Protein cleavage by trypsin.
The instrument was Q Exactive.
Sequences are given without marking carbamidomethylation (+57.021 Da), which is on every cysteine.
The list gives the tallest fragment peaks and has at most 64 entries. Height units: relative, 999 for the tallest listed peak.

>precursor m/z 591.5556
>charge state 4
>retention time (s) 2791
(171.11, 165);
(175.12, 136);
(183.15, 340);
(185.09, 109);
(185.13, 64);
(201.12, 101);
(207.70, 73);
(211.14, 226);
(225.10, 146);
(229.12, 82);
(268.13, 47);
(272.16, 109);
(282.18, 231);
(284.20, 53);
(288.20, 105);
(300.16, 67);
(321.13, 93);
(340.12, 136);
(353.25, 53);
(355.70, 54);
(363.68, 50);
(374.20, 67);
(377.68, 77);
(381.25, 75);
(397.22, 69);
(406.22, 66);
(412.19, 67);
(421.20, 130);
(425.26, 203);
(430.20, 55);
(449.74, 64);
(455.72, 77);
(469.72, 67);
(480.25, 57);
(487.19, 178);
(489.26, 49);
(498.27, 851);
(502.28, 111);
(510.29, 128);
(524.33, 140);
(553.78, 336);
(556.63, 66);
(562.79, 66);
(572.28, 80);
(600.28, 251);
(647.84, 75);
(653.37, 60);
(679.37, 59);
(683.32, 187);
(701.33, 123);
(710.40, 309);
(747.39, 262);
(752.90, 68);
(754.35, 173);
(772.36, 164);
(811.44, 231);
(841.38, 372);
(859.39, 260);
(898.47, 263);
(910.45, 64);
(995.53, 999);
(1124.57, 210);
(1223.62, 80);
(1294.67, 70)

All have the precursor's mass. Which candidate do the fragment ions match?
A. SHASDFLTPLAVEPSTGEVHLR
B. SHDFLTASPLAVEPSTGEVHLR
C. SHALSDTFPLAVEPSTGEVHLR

SHDFLTASPLAVEPSTGEVHLR, listed as B.

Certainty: 99%
Ion assignments:
y1 175.12
y2 288.20
y3 425.26
y4 524.33
y5 653.37
y6 710.40
y6++ 355.70
y7 811.44
y7++ 406.22
y8 898.47
y8++ 449.74
y9 995.53
y9++ 498.27
y10 1124.57
y10++ 562.79
y12 1294.67
y12++ 647.84
y14++ 752.90
y14+++ 502.28
b2 225.10
b3 340.12
b4 487.19
b5 600.28
b6 701.33
b7 772.36
b8 859.39
b8++ 430.20
y7-H2O++ 397.22
y9-H2O++ 489.26
y10-H2O++ 553.78
b6-H2O 683.32
b7-H2O 754.35
b7-H2O++ 377.68
b8-H2O 841.38
b8-H2O++ 421.20
b9-H2O++ 469.72
internal AV 171.11
internal PL-CO 183.15
internal SP 185.09
internal LA 185.13
internal VE-CO 201.12
internal PL 211.14
internal VE 229.12
internal PLA 282.18
internal LAV 284.20
internal AVE 300.16
internal PLAV 381.25
internal PLAVE 510.29